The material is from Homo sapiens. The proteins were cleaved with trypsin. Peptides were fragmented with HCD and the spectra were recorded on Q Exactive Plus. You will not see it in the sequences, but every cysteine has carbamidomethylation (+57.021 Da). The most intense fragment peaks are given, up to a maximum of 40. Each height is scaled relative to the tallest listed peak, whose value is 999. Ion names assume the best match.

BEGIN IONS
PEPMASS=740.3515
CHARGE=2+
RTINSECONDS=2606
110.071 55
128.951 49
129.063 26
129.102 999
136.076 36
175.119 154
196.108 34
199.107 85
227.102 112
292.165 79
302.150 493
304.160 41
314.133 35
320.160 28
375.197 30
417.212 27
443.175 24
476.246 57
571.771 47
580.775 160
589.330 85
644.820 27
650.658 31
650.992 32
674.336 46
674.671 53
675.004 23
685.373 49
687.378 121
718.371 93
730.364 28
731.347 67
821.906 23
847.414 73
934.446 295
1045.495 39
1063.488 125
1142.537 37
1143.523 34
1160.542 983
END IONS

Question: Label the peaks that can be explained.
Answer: y1 +R at 175.119, y2 +E at 304.160, y3 +A at 375.197, y4 +T at 476.246, y5 +L at 589.330, y6 +E at 718.371, y7 +E at 847.414, y8 +S at 934.446, y9 +E at 1063.488, y10 +P at 1160.542, y10++ at 580.775, y11++ +K at 644.820, b2 +(fo)-YK at 320.160, b3 +P at 417.212, y10-H2O at 1142.537, y10-NH3 at 1143.523, y10-H2O++ at 571.771, b2-H2O at 302.150, a2 at 292.165, parent-H2O++ at 731.347, int PE-CO at 199.107, int PE at 227.102, int PES at 314.133, int PESE at 443.175, immonium Y at 136.076

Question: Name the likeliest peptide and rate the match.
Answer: (fo)-YKPESEELTAER (high)